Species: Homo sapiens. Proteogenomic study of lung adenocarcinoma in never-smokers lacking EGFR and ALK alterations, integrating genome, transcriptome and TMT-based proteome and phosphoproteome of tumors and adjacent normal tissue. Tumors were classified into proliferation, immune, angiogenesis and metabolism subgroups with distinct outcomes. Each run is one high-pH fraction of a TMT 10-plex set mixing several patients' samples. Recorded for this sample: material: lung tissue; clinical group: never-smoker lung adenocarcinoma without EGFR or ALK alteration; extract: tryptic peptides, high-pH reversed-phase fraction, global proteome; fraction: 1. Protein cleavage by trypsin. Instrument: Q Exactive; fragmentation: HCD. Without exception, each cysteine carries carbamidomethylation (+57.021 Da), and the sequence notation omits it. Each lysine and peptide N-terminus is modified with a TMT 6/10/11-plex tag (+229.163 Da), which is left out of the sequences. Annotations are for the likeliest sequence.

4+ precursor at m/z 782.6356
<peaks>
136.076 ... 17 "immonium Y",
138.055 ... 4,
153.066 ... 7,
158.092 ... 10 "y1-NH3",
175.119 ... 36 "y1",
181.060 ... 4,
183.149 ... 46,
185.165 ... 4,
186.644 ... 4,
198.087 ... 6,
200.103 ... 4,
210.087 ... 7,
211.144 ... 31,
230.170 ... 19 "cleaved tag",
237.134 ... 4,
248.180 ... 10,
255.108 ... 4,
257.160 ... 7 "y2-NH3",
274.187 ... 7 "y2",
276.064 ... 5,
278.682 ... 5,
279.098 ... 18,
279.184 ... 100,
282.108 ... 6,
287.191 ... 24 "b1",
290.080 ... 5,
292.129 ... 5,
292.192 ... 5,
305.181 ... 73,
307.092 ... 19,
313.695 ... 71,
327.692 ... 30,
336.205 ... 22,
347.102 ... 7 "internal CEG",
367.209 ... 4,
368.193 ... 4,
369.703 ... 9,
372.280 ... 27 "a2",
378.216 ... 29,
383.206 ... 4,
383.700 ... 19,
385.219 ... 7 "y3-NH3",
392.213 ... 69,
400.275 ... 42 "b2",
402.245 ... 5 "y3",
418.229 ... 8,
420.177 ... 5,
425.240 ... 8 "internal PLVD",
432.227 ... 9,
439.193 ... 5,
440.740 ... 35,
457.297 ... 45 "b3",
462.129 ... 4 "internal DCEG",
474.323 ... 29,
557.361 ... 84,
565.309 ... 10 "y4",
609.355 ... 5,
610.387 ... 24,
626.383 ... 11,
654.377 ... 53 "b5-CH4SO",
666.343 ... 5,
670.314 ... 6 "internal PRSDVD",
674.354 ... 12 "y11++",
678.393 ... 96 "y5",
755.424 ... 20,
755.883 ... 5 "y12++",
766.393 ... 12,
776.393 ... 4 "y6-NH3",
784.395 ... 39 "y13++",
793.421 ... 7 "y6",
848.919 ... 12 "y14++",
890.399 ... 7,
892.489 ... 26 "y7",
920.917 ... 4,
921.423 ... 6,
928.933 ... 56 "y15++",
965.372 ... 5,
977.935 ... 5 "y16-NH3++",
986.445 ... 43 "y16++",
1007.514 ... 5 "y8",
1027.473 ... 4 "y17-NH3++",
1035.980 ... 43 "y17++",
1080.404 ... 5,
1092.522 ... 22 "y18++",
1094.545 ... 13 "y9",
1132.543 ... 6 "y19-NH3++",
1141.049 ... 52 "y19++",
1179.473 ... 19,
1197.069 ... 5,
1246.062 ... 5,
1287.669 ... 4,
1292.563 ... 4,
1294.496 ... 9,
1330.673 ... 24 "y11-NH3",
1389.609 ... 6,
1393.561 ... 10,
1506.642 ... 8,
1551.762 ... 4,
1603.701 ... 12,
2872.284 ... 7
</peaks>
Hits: {"GIGM(+15.99)NEPLVDCEGYPRSDVDLYQVR": "90%"}
Formula: C131[13C]4H212N35[15N]O45S2; Calculated mass: 3126.4953 Da; Error: +5.7 ppm; Share of listed intensity explained: 45%; Cleavages seen: 21 of 24; Source protein: 26S proteasome non-ATPase regulatory subunit 9 (PSMD9, O00233); Protein positions: 49-73; Organism: Homo sapiens; Order not fixed by the main ion series: M4-E6, P15-R16